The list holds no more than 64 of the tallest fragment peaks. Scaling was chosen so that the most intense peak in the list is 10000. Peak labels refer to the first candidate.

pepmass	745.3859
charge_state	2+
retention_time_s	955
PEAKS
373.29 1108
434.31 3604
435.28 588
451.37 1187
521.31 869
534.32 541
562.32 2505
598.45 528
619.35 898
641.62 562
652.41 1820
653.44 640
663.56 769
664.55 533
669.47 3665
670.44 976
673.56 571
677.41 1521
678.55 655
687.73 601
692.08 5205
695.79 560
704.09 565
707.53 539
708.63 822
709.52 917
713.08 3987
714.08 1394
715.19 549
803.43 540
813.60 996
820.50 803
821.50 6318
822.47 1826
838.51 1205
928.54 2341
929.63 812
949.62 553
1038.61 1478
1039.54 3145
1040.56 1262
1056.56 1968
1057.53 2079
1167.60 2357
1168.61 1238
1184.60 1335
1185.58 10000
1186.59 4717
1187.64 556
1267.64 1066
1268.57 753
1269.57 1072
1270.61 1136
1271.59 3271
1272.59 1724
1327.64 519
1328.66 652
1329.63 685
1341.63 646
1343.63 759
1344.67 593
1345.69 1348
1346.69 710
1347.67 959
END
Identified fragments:
  451.37 y1 +K[iTRAQ8plex]
  598.45 y2 +M[Oxidation]
  669.47 y3 +A
  1056.56 y6 +EEE
  434.31 b1 +[iTRAQ8plex]-E
  821.50 b4 +EEE
  1039.54 b6 +AM[Oxidation]
  652.41 y3-NH3
  1038.61 y6-H2O
  803.43 b4-H2O
  435.28 b1 M+1
  653.44 y3-NH3 M+1
  670.44 y3 M+1
  822.47 b4 M+1
  1040.56 b6 M+1
Peptide candidates:
#1 [iTRAQ8plex]-EEEEAM[Oxidation]K[iTRAQ8plex] | 0.95
Chemical formula: C48[13C]14H104N14[15N]2O23S
Calculated mass: 1488.7591 Da
Precursor error: -1.3 ppm
Explained intensity: 30%
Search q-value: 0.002
Protein: Sodium/glucose cotransporter 1 (Slc5a1, P53790)
Protein positions: 624-630
Neutral mass: 1488.757 Da

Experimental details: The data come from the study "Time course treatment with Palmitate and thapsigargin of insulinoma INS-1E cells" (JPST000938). Species: Rattus rattus. Conditions of this sample: material: INS-1E insulinoma cells; strain: INS-1E. Peptides were generated by digestion with trypsin. Mass spectrometer: LTQ Orbitrap Velos. Fragmentation method: CID. Fragment masses are of low resolution, good to about 0.5 m/z.